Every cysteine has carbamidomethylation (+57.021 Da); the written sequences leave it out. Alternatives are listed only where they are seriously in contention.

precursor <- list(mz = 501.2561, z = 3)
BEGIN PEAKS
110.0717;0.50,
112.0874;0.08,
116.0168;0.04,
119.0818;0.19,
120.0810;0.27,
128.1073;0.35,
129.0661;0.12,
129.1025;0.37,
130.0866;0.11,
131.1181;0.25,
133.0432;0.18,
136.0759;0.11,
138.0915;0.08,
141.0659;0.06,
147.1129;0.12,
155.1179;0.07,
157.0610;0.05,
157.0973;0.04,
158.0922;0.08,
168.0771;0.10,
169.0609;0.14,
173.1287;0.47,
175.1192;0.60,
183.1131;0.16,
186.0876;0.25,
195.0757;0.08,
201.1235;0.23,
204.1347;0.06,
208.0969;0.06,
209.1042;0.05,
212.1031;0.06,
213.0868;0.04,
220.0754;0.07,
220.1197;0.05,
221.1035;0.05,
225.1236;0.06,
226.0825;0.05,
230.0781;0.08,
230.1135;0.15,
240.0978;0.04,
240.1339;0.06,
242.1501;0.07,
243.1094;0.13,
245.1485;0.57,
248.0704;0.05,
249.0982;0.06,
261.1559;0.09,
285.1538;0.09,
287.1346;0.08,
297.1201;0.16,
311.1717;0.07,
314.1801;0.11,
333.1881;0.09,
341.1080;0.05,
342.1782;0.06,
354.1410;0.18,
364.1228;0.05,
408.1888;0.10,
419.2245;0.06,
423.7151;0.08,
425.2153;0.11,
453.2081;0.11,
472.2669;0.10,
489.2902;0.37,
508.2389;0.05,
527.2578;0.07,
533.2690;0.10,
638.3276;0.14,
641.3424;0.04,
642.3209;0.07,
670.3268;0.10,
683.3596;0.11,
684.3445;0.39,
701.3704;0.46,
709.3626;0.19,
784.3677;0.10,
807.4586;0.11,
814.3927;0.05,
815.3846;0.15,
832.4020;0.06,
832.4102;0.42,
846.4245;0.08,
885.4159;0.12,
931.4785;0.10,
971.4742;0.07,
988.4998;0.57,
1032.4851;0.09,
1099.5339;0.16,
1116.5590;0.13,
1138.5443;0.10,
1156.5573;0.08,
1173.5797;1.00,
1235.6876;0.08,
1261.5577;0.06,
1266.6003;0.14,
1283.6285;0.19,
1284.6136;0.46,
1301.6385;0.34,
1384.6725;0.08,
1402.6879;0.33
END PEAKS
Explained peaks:
y1: 175.1192
y4: 489.2902
y4++: 245.1485
y6: 701.3704
y7: 832.4102
y8: 931.4785
y9: 988.4998
y10: 1116.5590
y11: 1173.5797
y12: 1301.6385
y13: 1402.6879
b2: 201.1235
y1-NH3: 158.0922
y4-NH3: 472.2669
y6-H2O: 683.3596
y6-NH3: 684.3445
y7-H2O: 814.3927
y7-NH3: 815.3846
y9-NH3: 971.4742
y10-NH3: 1099.5339
y11-NH3: 1156.5573
y12-H2O: 1283.6285
y12-NH3: 1284.6136
y12-H2O++: 642.3209
y13-H2O: 1384.6725
b2-H2O: 183.1131
b3-H2O: 311.1717
b8-NH3: 784.3677
a2: 173.1287
int. GV-CO: 129.1025
int. GV: 157.0973
int. QG: 186.0876
int. TQ-H2O: 212.1031
int. PD: 213.0868
int. TQ: 230.1135
int. GQG: 243.1094
int. QGV: 285.1538
int. TQG: 287.1346
int. GQGV: 342.1782
int. PDGTR: 527.2578
imm(R-NH3): 112.0874
Top candidate: VTQGQGVMPDGTRR
Chance of being right: 99%
Other contenders: none
Matched intensity: 60%
Cleavages seen: 10 of 13
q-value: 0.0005
Measured neutral mass: 1500.746 Da
Order not fixed by the main ion series: P9-D10, G11-R13

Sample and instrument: Organisms in this study: Spodoptera frugiperda and Trichoplusia ni. Sample conditions: strain: Sf21; material: cells; extract: tryptic peptides, high pH reversed-phase prefractionated; method: MaxQuant Andromeda peak list, HCD FTMS. The protease used was trypsin. Multiply charged fragments may be listed at their singly charged m/z, since the data were charge-deconvoluted.